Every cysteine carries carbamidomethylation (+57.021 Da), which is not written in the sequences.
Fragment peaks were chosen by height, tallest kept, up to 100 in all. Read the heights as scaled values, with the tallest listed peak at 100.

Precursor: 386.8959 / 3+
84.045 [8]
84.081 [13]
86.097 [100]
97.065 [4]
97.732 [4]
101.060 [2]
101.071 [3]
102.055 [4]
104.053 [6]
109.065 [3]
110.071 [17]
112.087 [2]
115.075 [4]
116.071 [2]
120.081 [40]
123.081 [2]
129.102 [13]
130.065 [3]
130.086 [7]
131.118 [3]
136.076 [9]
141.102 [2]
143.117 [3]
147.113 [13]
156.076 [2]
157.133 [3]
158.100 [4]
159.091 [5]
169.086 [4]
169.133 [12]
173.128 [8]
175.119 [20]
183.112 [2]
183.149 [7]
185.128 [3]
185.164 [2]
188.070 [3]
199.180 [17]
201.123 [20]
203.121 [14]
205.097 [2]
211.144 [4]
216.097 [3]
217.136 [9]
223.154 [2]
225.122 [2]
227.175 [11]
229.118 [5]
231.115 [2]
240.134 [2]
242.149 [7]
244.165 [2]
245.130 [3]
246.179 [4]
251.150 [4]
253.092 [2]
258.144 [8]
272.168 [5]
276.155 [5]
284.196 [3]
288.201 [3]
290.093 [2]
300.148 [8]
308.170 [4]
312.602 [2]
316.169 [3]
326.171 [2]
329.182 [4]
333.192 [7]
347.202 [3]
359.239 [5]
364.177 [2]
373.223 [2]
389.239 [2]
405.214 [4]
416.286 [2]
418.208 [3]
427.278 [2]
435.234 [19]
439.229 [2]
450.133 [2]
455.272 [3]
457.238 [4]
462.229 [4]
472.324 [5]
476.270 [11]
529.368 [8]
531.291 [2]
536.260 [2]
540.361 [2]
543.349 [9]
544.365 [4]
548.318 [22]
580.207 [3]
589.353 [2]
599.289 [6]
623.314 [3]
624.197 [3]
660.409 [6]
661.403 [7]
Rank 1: LQSQLLSIEK
Confidence: uncertain
Other candidates: LQSQLLSLEK (uncertain)
Measured neutral mass: 1157.666 Da
Ion assignments under the best match: [(147.113, "y1"), (276.155, "y2"), (389.239, "y3"), (476.270, "y4"), (589.353, "y5"), (242.149, "b2"), (329.182, "b3"), (457.238, "b4"), (129.102, "y1-H2O"), (130.086, "y1-NH3"), (258.144, "y2-H2O"), (225.122, "b2-NH3"), (439.229, "b4-H2O"), (84.045, "imm E-H2O"), (84.081, "imm K-NH3"), (86.097, "imm L/I"), (101.071, "imm Q"), (102.055, "imm E")]

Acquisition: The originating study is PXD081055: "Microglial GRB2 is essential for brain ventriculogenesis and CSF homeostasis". Material from Mus musculus was analysed. Experimental condition: material: whole brain; genotype: microglia-specific Grb2 knockout (Cx3cr1-Cre Grb2 fl/fl); health: hydrocephalus. Protease used: trypsin. Mass spectrometer Q Exactive Plus, fragmentation HCD.